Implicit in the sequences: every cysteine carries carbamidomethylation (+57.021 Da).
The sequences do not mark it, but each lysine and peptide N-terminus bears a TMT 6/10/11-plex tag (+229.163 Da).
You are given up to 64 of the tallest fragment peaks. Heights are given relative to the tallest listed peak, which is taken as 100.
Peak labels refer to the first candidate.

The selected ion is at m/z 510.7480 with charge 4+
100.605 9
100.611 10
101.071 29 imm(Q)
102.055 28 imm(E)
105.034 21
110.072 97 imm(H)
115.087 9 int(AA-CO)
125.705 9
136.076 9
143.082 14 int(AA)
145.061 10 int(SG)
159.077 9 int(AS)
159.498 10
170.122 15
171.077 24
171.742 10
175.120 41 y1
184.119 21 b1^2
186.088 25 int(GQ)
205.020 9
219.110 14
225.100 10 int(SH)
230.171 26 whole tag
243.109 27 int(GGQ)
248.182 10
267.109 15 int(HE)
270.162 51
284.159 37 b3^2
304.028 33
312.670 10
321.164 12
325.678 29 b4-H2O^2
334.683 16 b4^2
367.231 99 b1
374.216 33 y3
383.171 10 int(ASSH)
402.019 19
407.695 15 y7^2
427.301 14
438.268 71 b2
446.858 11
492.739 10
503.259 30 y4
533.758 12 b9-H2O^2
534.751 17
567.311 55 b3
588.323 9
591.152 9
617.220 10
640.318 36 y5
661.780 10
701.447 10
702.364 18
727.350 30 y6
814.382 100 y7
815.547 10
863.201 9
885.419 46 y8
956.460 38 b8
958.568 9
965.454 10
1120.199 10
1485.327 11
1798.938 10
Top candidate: HAETSSGGQAASSHEQAR
Confidence: 99%
Modifications: only the fixed ones
Calculated monoisotopic mass: 2038.9619 Da
Intensity explained: 69%
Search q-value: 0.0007
Protein match: Filaggrin (FLG, P20930)
Protein's organism: Homo sapiens
Measured neutral mass: 2038.963 Da
Order not shown by the fragments: S5-G8, Q9-A10, Q16-A17

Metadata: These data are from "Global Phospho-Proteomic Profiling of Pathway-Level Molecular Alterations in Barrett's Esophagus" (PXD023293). This sample is of Homo sapiens origin. Sample conditions: material: esophageal biopsy; multiplexed: Barrett's esophagus, paired adjacent normal and non-Barrett's control biopsies. The enzyme used for digestion was trypsin. The spectra were recorded on Q Exactive HF-X. Note that fragments of known charge are reported as if singly charged.